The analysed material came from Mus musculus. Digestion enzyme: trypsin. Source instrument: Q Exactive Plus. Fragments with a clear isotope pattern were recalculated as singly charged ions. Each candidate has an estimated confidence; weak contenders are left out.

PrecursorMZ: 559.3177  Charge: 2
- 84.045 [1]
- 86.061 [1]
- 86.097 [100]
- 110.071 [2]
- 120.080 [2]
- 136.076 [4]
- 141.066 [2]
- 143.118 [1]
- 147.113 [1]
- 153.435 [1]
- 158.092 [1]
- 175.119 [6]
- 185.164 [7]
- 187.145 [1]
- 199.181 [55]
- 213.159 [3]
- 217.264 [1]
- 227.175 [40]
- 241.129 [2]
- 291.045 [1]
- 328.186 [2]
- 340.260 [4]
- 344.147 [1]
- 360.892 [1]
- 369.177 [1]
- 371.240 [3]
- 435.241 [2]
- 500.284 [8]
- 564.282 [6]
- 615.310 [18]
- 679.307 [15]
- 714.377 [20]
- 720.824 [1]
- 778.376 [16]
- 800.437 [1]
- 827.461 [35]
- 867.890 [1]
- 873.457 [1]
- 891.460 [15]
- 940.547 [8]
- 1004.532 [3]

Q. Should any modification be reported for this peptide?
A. Yes, the peptide is modified: oxidation on M8.

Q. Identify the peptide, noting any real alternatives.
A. ILLVDEIM(+15.99)R (prob. 0.99)

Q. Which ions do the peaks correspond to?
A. 84.045 (immonium E-H2O); 86.097 (immonium L/I); 158.092 (y1-NH3); 175.119 (y1); 185.164 (int(LV-CO)); 199.181 (a2); 213.159 (int(LV)); 227.175 (b2); 328.186 (int(LVD)); 340.260 (b3); 344.147 (int(VDE)); 371.240 (y3-CH4SO); 435.241 (y3); 500.284 (y4-CH4SO); 564.282 (y4); 615.310 (y5-CH4SO); 679.307 (y5); 714.377 (y6-CH4SO); 778.376 (y6); 827.461 (y7-CH4SO); 873.457 (y7-H2O); 891.460 (y7); 940.547 (y8-CH4SO)

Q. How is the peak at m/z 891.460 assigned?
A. You are looking at y7 at m/z 891.460, which corresponds to the last 7 residues (LVDEIMR), charge 1+.

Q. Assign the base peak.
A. m/z 86.097 = immonium L/I; the immonium ion of leucine or isoleucine.